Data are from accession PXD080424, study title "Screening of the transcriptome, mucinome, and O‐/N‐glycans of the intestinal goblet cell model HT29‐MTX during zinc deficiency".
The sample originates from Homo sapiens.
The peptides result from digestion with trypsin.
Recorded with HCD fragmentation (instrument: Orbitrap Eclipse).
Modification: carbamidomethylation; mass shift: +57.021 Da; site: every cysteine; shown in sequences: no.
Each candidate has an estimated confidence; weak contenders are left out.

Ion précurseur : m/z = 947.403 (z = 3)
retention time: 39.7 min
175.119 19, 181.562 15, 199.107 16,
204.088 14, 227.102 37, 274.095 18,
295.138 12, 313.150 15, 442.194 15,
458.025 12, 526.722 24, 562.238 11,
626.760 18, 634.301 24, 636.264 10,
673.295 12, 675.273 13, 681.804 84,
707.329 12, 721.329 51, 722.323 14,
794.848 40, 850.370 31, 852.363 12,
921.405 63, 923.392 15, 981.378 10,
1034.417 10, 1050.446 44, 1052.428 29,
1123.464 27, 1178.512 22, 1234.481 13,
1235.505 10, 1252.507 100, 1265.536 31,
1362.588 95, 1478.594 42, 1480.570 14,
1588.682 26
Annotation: [(175.119, "y1 +R"), (634.301, "y5"), (721.329, "y6 +S"), (850.370, "y7 +E"), (921.405, "y8 +A"), (1050.446, "y9 +E"), (1178.512, "y10 +Q"), (1265.536, "y11 +S"), (1362.588, "y12 +P"), (681.804, "y12++"), (1588.682, "y14 +PE"), (794.848, "y14++"), (442.194, "b5"), (923.392, "b9"), (1052.428, "b10 +E"), (526.722, "b10++"), (1123.464, "b11 +A"), (562.238, "b11++"), (1252.507, "b12 +E"), (626.760, "b12++"), (675.273, "b13++ +P"), (1478.594, "b14 +E"), (673.295, "y12-NH3++"), (1034.417, "b10-H2O"), (1234.481, "b12-H2O"), (1235.505, "b12-NH3"), (199.107, "int EP-CO"), (227.102, "int EP"), (295.138, "int PSQ-H2O"), (313.150, "int PSQ")]
Interpretation: APGDTQHSEEAEPEPSQEAESGSWER (99%)
Modifications: none | Matched intensity: 88% | Cleavages seen: 15 of 25 | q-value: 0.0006 | Protein match: Mucin-5AC (MUC5AC, P98088) | Location: 5621-5646 | Organism: Homo sapiens | Neutral mass: 2839.187 Da | Cleavage: one end was not made by the enzyme | Order not fixed by the main ion series: A1-T5, Q6-E9, G22-E25